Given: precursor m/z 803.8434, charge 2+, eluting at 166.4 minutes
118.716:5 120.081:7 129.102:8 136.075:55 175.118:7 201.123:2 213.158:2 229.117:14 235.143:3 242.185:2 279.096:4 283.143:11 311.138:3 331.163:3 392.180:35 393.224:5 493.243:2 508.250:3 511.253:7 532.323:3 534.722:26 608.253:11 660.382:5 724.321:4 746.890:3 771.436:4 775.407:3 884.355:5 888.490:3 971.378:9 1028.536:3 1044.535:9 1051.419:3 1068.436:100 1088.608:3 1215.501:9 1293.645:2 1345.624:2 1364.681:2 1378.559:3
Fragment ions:
y1 +R: 175.118
y3 +FA: 393.224
y4 +D: 508.250
y6 +SE: 724.321
y7 +C[Carbamidomethyl]: 884.355
y8 +S: 971.378
y9 +P: 1068.436
y9(2+): 534.722
y10 +F: 1215.501
y10(2+): 608.253
y11 +Y: 1378.559
b2 +ID: 229.117
b3 +Y: 392.180
y9-NH3: 1051.419
a2: 201.123
DY internal: 279.096
YF-CO internal: 283.143
YF internal: 311.138
immonium F: 120.081
immonium Y: 136.075
Call: IDYFPSC[Carbamidomethyl]SEDFAR
Reliability: 99%
Modifications: carbamidomethylation on C7 | Error: -2.9 ppm | Intensity explained: 81% | Measured neutral mass: 1605.672 Da | Order taken from the database: I1-D2, S8-E9, F11-A12

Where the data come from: Conditions of this sample: organism: Synechococcus; treatment: cyanophage infection. Proteolysis was carried out with trypsin. Fragment spectra were generated by HCD and measured on Q Exactive.